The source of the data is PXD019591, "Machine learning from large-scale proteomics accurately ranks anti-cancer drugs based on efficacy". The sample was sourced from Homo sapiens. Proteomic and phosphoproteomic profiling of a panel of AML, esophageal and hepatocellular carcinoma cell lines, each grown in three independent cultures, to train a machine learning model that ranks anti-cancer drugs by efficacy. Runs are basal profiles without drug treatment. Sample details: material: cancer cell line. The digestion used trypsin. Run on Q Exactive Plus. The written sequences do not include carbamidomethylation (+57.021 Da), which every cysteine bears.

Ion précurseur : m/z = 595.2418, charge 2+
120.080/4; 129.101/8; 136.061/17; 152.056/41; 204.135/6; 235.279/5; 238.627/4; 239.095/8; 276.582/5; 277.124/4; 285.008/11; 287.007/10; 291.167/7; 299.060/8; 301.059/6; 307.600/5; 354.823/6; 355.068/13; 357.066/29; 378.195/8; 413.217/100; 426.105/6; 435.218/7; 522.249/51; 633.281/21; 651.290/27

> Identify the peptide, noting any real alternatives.
(-17.03)-QFS(+79.97)LESGSSGK
Confidence: very strong, 99%

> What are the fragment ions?
204.135: y2, 291.167: y3, 378.195: y4, 435.218: y5, 522.249: y6, 651.290: y7, 426.105: b3, 129.101: y1-H2O, 633.281: y7-H2O, 120.080: F immonium